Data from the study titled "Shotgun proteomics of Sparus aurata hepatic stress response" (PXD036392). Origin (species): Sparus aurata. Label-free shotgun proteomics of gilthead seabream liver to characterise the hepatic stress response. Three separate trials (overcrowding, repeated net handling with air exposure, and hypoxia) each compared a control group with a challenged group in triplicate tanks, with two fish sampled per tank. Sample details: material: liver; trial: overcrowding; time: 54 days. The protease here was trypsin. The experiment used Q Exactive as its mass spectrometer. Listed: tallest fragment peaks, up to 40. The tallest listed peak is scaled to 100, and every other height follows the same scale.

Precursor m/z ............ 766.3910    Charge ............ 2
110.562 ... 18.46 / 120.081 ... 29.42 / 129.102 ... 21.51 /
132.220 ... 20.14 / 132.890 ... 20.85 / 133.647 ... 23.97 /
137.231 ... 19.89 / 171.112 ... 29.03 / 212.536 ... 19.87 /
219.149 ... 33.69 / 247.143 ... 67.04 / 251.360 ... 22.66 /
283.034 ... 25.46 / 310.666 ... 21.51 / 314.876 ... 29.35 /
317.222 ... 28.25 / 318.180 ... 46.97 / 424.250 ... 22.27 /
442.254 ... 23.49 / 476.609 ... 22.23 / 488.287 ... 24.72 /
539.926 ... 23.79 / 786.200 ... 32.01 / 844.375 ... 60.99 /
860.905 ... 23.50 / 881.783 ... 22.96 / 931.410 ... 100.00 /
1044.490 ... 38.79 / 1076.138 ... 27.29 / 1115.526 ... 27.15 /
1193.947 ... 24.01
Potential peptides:
1. VFAVAISPDQEEAR, probability 0.90
Modifications: none; Formula: C67H106N18O23; Calculated monoisotopic mass: 1530.7678 Da; Error: -0.2 ppm; Matched intensity: 48%; Cleavages seen: 6 of 13; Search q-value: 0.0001; Source protein: Collagen type VI alpha 1 chain (COL6A1, A0A671YMN1); Position in protein: 184-197; Protein's organism: Sparus aurata
Identified fragments: 931.410 y8, 247.143 b2, 844.375 y7, 318.180 b3, 1044.490 y9, 219.149 a2, 120.081 Imm-F, 171.112 int(AV), 1115.526 y10, 488.287 b5